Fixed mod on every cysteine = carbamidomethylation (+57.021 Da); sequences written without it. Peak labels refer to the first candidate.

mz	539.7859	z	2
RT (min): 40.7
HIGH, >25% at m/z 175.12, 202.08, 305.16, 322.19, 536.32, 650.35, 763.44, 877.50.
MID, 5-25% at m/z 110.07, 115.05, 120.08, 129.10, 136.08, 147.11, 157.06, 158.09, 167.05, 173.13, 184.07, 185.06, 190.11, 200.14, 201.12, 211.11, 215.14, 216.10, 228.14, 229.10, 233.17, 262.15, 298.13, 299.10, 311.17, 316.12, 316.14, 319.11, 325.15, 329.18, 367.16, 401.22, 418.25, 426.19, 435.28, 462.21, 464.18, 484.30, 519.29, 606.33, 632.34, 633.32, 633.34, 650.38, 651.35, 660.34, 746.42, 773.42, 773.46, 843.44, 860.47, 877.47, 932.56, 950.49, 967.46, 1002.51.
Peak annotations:
- 175.12: y1+
- 322.19: y2+
- 435.28: y3+
- 536.32: y4+
- 650.35: y5+
- 763.44: y6+
- 877.50: y7+
- 202.08: b2+
- 316.12: b3+
- 158.09: y1-NH3+
- 305.16: y2-NH3+
- 418.25: y3-NH3+
- 519.29: y4-NH3+
- 633.34: y5-NH3+
- 746.42: y6-NH3+
- 860.47: y7-NH3+
- 184.07: b2-H2O+
- 185.06: b2-NH3+
- 299.10: b3-NH3+
- 216.10: int(NT)
- 120.08: imm(F)
Peptide call: SNNINTLFR (confidence 99%)
Chemical formula: C46H75N15O15
Theoretical neutral mass: 1077.5567 Da
Error: +0.5 ppm
Matched intensity: 57%
Bonds covered: 7 of 8
Observed mass: 1077.557 Da
Residues the ladder does not order: S1-N2

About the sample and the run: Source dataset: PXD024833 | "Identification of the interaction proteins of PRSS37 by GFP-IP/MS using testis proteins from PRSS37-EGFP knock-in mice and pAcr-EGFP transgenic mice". Source species: Mus musculus. Conditions of this sample: material: testis; genotype: PRSS37-EGFP knock-in heterozygous; extract: anti-GFP immunoprecipitation. Proteolytic enzyme: trypsin. Measurements were performed with TripleTOF 5600 as the instrument.